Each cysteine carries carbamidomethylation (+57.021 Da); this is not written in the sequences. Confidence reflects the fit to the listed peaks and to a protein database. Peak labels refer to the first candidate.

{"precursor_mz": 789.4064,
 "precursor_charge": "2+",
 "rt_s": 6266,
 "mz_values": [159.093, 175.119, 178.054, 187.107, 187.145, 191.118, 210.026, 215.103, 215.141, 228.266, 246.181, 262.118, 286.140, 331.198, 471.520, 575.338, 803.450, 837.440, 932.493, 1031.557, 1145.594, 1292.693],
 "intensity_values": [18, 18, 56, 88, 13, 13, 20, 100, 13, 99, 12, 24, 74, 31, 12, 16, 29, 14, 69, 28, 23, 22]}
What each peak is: a2 (187.107), int TI-CO (187.145), b2 (215.103), int TI (215.141), y2 (246.181), int FN (262.118), b3 (286.140), y5 (575.338), y7 (803.450), y8 (932.493), y9 (1031.557), y10 (1145.594), y11 (1292.693)
First choice: DVAFNVEDIDTIVK - very strong
Molecular formula: C70H112N16O25 | Calculated monoisotopic mass: 1576.7985 Da | Precursor mass error: -0.1 ppm | Share of listed intensity explained: 64% | Neutral mass: 1576.798 Da | Stretches of unproven order: D1-V2, D8-I9, D10-I12, V13-K14

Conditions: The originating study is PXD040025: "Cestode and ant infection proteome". Biological source: Temnothorax nylanderi. Digest: trypsin. Spectra were recorded on Q Exactive HF using HCD fragmentation.